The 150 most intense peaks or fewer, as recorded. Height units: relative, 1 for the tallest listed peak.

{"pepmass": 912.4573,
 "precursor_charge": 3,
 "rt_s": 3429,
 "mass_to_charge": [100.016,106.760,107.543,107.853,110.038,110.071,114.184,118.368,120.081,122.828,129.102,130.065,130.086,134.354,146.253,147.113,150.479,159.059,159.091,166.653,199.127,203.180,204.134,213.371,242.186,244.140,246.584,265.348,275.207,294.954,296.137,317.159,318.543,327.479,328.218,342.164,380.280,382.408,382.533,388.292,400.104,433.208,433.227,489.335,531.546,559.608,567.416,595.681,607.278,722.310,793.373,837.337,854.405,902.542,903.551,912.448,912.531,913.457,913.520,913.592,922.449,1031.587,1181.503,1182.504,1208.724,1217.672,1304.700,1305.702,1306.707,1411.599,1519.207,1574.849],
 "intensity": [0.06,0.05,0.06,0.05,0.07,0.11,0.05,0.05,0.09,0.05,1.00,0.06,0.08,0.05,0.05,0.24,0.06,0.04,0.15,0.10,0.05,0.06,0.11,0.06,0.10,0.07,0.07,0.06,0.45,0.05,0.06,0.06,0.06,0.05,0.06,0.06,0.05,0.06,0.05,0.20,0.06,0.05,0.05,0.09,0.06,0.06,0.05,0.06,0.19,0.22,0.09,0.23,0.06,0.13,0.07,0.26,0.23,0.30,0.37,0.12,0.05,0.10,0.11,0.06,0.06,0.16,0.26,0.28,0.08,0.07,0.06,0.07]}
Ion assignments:
ion	m/z
y1 +K	147.113
y2 +K	275.207
y3 +I	388.292
y4 +T	489.335
y7 +WNL	902.542
y8 +E	1031.587
y9 +W	1217.672
y10 +S	1304.700
b2 +SR	244.140
b5 +FTD	607.278
b6 +D	722.310
b7 +D	837.337
b10 +KTD	1181.503
y1-H2O	129.102
y1-NH3	130.086
parent(3+)	912.448
IK internal	242.186
imm. H	110.071
imm. F	120.081
imm. W	159.091
y7 M+1	903.551
b10 M+1	1182.504
y10 M+1	1305.702
y10 M+2	1306.707
Proposed sequence: SRFTDDDKTDHLSWEWNLTIKK
Est. probability: 99%
Modified residues: none
Calculated monoisotopic mass: 2734.3351 Da
Matched intensity: 57%
Bonds covered: 13 of 21
Protein match: Rho GDP-dissociation inhibitor 1 (ARHGDIA, P52565)
Protein positions: 179-200
Organism: Homo sapiens

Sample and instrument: The sample analysed here came from Homo sapiens. Sample conditions: clinical group: histologically normal; time: adult; material: CD8+ T cells; extract: SDS-PAGE gel protein fractionation; method: gel fractionation, LTQ Orbitrap Velos; fraction: 08. Protease: trypsin. Fragmentation technique: HCD.